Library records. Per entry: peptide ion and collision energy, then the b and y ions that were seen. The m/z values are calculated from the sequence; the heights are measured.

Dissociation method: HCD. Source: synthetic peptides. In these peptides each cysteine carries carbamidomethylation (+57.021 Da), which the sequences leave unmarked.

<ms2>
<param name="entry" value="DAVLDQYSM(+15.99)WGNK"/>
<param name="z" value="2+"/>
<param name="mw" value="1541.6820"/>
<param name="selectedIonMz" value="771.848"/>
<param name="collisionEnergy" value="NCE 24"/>
<mass>147.113 187.071 261.156 286.140 318.177 399.224 504.257 514.251 515.227 572.740 629.282 642.309 651.292 678.816 738.324 805.373 892.405 901.387 1029.446 1039.440 1144.473 1225.519 1257.557 1282.541 1356.625</mass>
<rel_int>5 34 7 100 19 21 20 10 4 2 30 11 10 17 47 14 3 46 30 4 86 4 57 1 1</rel_int>
<annotation>"y1" "b2" "y2" "b3" "y3" "b4" "y4" "b5" "y8^2" "y9^2" "y10^2" "b6" "y5" "y11^2" "y6" "b7" "b8" "y7" "y8" "b9" "y9" "b10" "y10" "b11" "y11"</annotation>
</ms2>

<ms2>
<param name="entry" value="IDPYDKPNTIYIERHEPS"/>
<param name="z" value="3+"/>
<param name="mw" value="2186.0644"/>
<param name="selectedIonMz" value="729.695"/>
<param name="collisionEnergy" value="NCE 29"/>
<mass>106.050 203.103 229.118 313.156 326.171 332.145 377.678 434.220 469.204 489.234 515.751 522.753 572.293 604.261 622.817 625.305 679.839 728.365 732.356 754.348 792.412 829.409 849.926 859.941 867.432 928.471 931.458 943.452 979.984 992.992 1030.495 1037.497 1044.500 1143.579 1157.584 1244.627 1320.647 1358.670 1455.723</mass>
<rel_int>4 100 44 9 3 3 2 6 4 1 12 2 3 2 2 12 1 35 1 16 23 2 28 1 20 2 21 1 58 7 37 8 4 4 2 2 1 2 15</rel_int>
<annotation>"y1" "y2" "b2" "y5^2" "b3" "y3" "y6^2" "y7^2" "y4" "b4" "y8^2" "b9^2" "y9^2" "b5" "y10^2" "y5" "y11^2" "y12^2" "b6" "y6" "y13^2" "b7" "y14^2" "b14^2" "y7" "b15^2" "y15^2" "b8" "y16^2" "b16^2" "y8" "y17^2" "b9" "y9" "b10" "y10" "b11" "y11" "y12"</annotation>
</ms2>

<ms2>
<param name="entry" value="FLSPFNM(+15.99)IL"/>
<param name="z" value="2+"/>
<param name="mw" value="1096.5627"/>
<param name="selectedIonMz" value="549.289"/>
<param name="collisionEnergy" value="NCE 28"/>
<mass>132.102 245.186 261.160 706.356 750.385 853.391</mass>
<rel_int>100 43 47 29 30 38</rel_int>
<annotation>"y1" "y2" "b2" "b6" "y6" "b7"</annotation>
</ms2>

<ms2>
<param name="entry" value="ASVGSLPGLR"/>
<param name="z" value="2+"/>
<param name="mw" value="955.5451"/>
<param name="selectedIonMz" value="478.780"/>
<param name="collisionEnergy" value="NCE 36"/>
<mass>159.076 175.119 258.145 278.184 288.203 315.166 345.224 442.277 555.361 642.393 699.415 798.483 885.515</mass>
<rel_int>12 13 1 1 1 1 2 55 10 19 100 17 2</rel_int>
<annotation>"b2" "y1" "b3" "y5^2" "y2" "b4" "y3" "y4" "y5" "y6" "y7" "y8" "y9"</annotation>
</ms2>

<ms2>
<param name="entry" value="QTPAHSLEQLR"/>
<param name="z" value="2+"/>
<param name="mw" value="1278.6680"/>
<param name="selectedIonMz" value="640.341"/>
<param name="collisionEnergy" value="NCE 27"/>
<mass>175.119 230.114 288.203 373.214 416.262 441.743 477.262 525.788 535.262 545.304 576.312 658.388 745.420 864.421 882.479 953.516 1050.569</mass>
<rel_int>5 8 1 1 3 17 3 100 1 4 8 6 21 1 12 4 46</rel_int>
<annotation>"y1" "b2" "y2" "y6^2" "y3" "y7^2" "y8^2" "y9^2" "b5" "y4" "y10^2" "y5" "y6" "b8" "y7" "y8" "y9"</annotation>
</ms2>

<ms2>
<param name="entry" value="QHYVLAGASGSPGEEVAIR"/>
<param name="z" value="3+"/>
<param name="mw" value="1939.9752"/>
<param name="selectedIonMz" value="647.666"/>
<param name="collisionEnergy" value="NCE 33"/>
<mass>175.119 266.125 288.203 356.692 359.240 385.203 420.722 429.188 435.738 458.309 479.254 528.257 587.351 641.341 712.378 716.394 769.399 773.415 840.436 870.468 927.468 957.500 984.490 1014.521 1071.522 1101.553</mass>
<rel_int>11 7 4 1 10 4 4 10 62 13 4 7 17 9 12 14 19 43 13 100 2 9 4 12 3 7</rel_int>
<annotation>"y1" "b2" "y2" "b6^2" "y3" "b7^2" "b8^2" "b3" "y8^2" "y4" "y9^2" "b4" "y5" "b5" "b6" "y6" "b7" "y7" "b8" "y8" "b9" "y9" "b10" "y10" "b11" "y11"</annotation>
</ms2>

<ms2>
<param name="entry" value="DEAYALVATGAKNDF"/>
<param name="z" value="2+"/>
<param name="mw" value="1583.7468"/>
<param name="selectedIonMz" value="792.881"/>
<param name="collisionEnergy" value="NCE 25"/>
<mass>166.086 245.077 281.113 316.114 395.156 479.177 523.251 550.214 594.288 651.310 652.828 663.298 670.846 710.341 752.357 762.367 823.394 833.404 922.463 934.452 991.473 1035.547 1062.510 1106.584 1190.605 1269.647 1304.648 1340.684 1419.675</mass>
<rel_int>11 47 14 84 9 32 25 53 12 51 1 59 2 6 59 37 100 17 68 10 2 41 5 38 1 12 6 5 7</rel_int>
<annotation>"y1" "b2" "y2" "b3" "y3" "b4" "y4" "b5" "y5" "y6" "b13^2" "b6" "y13^2" "b14^2" "y7" "b7" "y8" "b8" "y9" "b9" "b10" "y10" "b11" "y11" "b12" "y12" "b13" "y13" "b14"</annotation>
</ms2>